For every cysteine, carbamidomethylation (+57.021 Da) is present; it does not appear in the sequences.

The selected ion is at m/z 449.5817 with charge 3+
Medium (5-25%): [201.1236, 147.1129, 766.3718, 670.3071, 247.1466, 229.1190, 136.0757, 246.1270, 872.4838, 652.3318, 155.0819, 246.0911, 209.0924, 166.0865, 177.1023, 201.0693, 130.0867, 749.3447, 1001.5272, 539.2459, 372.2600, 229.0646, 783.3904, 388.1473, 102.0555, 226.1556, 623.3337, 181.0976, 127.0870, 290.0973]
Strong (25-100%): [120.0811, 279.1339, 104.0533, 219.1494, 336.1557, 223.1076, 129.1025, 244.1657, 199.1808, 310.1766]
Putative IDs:
1) VFVESDNALKPK, 99%
Chemical formula: C61H99N15O19 | Calculated mass: 1345.7242 Da | Explained intensity: 37% | Cleavages seen: 6 of 11 | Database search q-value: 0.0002 | Neutral mass: 1345.723 Da
Peak identities: 102.06 imm(E); 120.08 imm(F); 129.10 y1-H2O; 130.09 y1-NH3; 147.11 y1; 219.15 a2; 226.16 y2-H2O; 244.17 y2; 247.15 b2; 372.26 y3; 388.15 int SDNA; 872.48 y8; 1001.53 y9

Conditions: Enzyme: trypsin. Mass spectrometer Q Exactive HF, fragmentation HCD.